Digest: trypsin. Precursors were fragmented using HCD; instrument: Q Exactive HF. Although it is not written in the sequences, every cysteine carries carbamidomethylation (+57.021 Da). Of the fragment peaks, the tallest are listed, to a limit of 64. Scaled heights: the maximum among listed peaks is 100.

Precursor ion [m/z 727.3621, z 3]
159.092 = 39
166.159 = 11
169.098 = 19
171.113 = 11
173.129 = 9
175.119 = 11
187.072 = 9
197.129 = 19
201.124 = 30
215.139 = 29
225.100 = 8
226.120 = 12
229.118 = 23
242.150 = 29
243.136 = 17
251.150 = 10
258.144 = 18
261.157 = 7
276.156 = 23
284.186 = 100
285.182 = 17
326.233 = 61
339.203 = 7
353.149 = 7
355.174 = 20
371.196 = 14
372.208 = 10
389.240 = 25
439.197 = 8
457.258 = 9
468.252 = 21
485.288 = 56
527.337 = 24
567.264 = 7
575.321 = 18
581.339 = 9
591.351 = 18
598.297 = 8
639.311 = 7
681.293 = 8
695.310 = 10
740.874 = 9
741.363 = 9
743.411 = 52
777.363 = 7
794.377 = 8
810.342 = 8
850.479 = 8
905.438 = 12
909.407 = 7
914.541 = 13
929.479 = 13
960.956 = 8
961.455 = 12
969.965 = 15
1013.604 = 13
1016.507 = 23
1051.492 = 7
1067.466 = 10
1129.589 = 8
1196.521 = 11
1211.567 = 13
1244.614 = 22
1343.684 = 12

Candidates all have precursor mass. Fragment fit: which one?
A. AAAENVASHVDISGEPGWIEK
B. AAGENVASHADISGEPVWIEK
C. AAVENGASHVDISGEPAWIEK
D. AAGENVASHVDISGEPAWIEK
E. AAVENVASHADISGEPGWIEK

Option C: AAVENGASHVDISGEPAWIEK.

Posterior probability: 99%
Interpreted peaks:
743.41	y6
159.09	W immonium
242.15	b3
389.24	y3
1016.51	y9
276.16	y2
1244.61	y11
355.17	internal-PAW
258.14	y2-H2O
575.32	y4
969.97	y18(2+)
371.20	b4
929.48	y8
905.44	y17(2+)
961.46	y18-NH3(2+)
1343.68	y12
372.21	y6(2+)
740.87	y13(2+)
960.96	y18-H2O(2+)
1129.59	y10
794.38	b17-H2O(2+)
439.20	internal-SHVD
1051.49	b11